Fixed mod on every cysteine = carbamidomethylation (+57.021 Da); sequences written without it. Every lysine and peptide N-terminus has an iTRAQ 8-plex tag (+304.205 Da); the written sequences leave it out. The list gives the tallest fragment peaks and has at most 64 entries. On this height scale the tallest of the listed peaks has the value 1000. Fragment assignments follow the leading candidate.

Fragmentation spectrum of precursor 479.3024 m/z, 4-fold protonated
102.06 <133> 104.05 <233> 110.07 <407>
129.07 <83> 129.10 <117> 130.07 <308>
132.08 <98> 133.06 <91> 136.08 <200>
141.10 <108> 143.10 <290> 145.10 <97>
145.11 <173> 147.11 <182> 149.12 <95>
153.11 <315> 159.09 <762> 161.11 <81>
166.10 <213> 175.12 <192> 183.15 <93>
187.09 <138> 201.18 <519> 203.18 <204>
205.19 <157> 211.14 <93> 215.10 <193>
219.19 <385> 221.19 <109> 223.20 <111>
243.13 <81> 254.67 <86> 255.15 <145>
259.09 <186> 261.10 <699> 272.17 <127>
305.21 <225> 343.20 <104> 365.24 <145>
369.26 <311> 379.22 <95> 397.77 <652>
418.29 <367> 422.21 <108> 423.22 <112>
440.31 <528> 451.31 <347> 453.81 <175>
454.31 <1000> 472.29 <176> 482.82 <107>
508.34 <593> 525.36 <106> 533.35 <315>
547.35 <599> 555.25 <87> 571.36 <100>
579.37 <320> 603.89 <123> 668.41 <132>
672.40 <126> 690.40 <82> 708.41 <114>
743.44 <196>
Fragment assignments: y1 451.31, y2 508.34, y2^2 254.67, y3 579.37, y4 708.41, b1^2 369.26, b2^2 397.77, b3^2 454.31, b4^2 547.35, b5^2 603.89, b6^2 668.41, y4-H2O 690.40, imm(E) 102.06, imm(W) 159.09, intact tag 305.21
Ranked matches:
1. KGIWLEAGK: 99%
Theoretical neutral mass: 1913.1866 Da
Mass error: -3.2 ppm
Matched intensity: 37%
Backbone bonds with an ion: 8 of 8
Measured neutral mass: 1913.180 Da

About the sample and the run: Cleavage enzyme: trypsin. The data come from Q Exactive.